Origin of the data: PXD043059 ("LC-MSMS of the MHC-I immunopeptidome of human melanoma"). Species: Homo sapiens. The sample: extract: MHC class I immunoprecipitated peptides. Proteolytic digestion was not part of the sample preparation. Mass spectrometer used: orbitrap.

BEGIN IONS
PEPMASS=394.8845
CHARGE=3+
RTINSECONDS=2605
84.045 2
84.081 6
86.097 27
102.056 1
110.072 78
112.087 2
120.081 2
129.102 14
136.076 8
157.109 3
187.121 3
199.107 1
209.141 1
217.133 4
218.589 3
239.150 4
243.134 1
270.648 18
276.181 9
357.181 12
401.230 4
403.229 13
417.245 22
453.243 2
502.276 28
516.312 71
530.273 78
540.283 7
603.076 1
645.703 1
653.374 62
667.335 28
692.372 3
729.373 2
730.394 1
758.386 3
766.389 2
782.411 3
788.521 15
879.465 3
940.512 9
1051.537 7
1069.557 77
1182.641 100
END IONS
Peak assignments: 84.05 immonium E-H2O | 86.10 immonium L/I | 102.06 immonium E | 110.07 immonium H | 112.09 immonium R-NH3 | 120.08 immonium F | 243.13 y_2-H2O | 276.18 a_2 | 401.23 b_3 | 417.25 y_3 | 453.24 b_7-NH3++ | 502.28 a_4 | 516.31 y_4 | 530.27 b_4 | 653.37 y_5 | 667.34 b_5 | 766.39 b_6 | 782.41 y_6 | 879.47 y_7 | 1051.54 b_8 | 1182.64 p
Peptide matches:
1. RFPEHVREI (confidence 0.99)
Modified residues: none | Chemical formula: C53H83N17O14 | Precursor mass error: +1.0 ppm | Explained intensity: 72% | Bonds covered: 6 of 8 | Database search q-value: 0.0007 | From protein: Serine/threonine-protein kinase ATR (ATR, Q13535) | Residues: 1445-1453 | Precursor neutral mass: 1181.632 Da | Residues the ladder does not order: R1-F2, R7-E8